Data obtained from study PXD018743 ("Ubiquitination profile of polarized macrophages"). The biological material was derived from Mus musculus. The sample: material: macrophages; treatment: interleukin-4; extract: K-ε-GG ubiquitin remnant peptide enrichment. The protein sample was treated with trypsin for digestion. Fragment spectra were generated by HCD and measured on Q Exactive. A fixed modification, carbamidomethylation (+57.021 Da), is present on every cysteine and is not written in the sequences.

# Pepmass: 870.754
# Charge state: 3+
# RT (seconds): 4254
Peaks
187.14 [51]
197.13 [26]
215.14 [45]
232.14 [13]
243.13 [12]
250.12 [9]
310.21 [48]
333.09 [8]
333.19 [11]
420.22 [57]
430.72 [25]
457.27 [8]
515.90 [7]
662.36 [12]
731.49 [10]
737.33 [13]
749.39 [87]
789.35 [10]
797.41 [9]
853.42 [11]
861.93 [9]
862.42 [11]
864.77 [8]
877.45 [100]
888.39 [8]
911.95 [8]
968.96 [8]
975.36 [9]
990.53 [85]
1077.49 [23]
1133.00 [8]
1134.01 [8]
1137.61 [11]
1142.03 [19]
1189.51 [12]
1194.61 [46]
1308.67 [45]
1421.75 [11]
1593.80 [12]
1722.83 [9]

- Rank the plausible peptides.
  1) LTLEGCDVEGDINGFIQSK[+114.0429]STGR - 99%

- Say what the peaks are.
  m/z 877.45: y7
m/z 749.39: y6
m/z 990.53: y8
m/z 420.22: y4
m/z 187.14: a2
m/z 310.21: b3-H2O
m/z 1194.61: y10
m/z 215.14: b2
m/z 1308.67: y11
m/z 197.13: b2-H2O
m/z 430.72: y7-NH3++
m/z 1077.49: y19++
m/z 1142.03: y20++
m/z 232.14: y2
m/z 1189.51: b11
m/z 1593.80: y14
m/z 243.13: LE internal
m/z 662.36: y5
m/z 1137.61: y9
m/z 1421.75: y12
m/z 853.42: y15-NH3++
m/z 333.19: y3
m/z 789.35: b7
m/z 861.93: y15++
m/z 797.41: y14++
m/z 1722.83: y15
m/z 1133.00: y20-H2O++
m/z 968.96: y17++
m/z 457.27: b4
m/z 333.09: GCD internal

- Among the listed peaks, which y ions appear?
  y2, y3, y4, y5, y6, y7, y8, y9, y10, y11, y12, y14, y15, y17, y19 and y20.

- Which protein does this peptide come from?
  Proline-serine-threonine phosphatase-interacting protein 1 (Pstpip1, P97814), residues 254 to 276.